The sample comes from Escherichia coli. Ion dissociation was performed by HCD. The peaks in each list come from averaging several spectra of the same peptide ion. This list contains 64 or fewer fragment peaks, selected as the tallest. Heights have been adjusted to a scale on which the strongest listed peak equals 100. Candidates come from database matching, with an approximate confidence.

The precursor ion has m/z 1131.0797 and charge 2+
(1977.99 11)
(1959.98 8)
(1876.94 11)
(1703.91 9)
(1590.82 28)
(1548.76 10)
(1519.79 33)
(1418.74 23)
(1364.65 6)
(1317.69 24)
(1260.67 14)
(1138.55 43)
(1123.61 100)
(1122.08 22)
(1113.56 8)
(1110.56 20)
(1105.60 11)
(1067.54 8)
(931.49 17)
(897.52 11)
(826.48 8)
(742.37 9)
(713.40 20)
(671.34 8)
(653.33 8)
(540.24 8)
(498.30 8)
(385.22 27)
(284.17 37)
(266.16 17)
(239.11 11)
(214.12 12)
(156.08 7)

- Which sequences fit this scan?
  #1 VNADGTLATTGHPEALGSALTHK, 99%

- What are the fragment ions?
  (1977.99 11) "b21"
(1959.98 8) "b21-H2O"
(1876.94 11) "b20"
(1703.91 9) "y17"
(1590.82 28) "y16"
(1548.76 10) "b16"
(1519.79 33) "y15"
(1418.74 23) "y14"
(1364.65 6) "b14"
(1317.69 24) "y13"
(1260.67 14) "y12"
(1138.55 43) "b12"
(1123.61 100) "y11"
(1122.08 22) "precursor-H2O++"
(1113.56 8) "unassigned"
(1110.56 20) "a12"
(1105.60 11) "y11-H2O"
(1067.54 8) "unassigned"
(931.49 17) "y19++"
(897.52 11) "y9"
(826.48 8) "y8"
(742.37 9) "b8"
(713.40 20) "y7"
(671.34 8) "b7"
(653.33 8) "b7-H2O"
(540.24 8) "b6-H2O"
(498.30 8) "y4"
(385.22 27) "y3"
(284.17 37) "y2"
(266.16 17) "y2-H2O"
(239.11 11) "internal-TH"
(214.12 12) "b2"
(156.08 7) "unassigned"

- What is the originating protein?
  Glutamate--cysteine ligase (gshA, P0A6W9), residues 33 to 55.